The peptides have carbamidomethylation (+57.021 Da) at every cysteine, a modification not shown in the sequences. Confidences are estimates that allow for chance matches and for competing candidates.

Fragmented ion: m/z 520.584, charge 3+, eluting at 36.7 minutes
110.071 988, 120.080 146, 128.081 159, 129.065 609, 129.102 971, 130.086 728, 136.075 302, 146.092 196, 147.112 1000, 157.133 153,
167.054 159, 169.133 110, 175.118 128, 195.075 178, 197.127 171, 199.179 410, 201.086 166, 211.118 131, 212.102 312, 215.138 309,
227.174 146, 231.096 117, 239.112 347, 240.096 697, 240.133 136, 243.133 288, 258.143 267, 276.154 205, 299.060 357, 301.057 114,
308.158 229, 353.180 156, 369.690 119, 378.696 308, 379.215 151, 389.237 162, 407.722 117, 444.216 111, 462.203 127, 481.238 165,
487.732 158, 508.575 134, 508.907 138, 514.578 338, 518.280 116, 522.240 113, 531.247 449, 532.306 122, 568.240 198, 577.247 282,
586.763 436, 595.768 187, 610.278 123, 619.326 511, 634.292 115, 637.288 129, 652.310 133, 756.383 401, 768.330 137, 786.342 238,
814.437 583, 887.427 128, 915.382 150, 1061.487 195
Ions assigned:
- y1 +K, 147.112
- y2 +E, 276.154
- y3 +L, 389.237
- y4 +E, 518.280
- y5 +T, 619.326
- y6 +H, 756.383
- y6 2+, 378.696
- y7 +M, 887.427
- y7 2+, 444.216
- y8 2+ +S, 487.732
- y9 +S, 1061.487
- y9 2+, 531.247
- y10 2+ +E, 595.768
- y11 2+ +L, 652.310
- y1-H2O, 129.102
- y1-NH3, 130.086
- y2-H2O, 258.143
- y6-H2O 2+, 369.690
- y9-H2O 2+, 522.240
- y10-H2O 2+, 586.763
- b2-H2O, 239.112
- b2-NH3, 240.096
- b3-NH3, 353.180
- b4-H2O, 481.238
- b7-H2O, 786.342
- b8-H2O 2+, 462.203
- b10-H2O 2+, 577.247
- parent-H2O 3+, 514.578
- internal LE-CO, 215.138
- internal TE, 231.096
- internal LE, 243.133
- immonium H, 110.071
Likeliest peptide: QQLESSMHTELEK
Estimated confidence: 0.99
Modifications: none
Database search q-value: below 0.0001
Source protein: UTP--glucose-1-phosphate uridylyltransferase (UGP2, A0A671TYX6)
Protein's organism: Sparus aurata

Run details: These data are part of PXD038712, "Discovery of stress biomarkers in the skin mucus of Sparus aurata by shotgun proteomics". This one is from Sparus aurata. Recorded for this sample: material: skin mucus; treatment: hypoxia. Digestion was done with trypsin. Instrument | Q Exactive.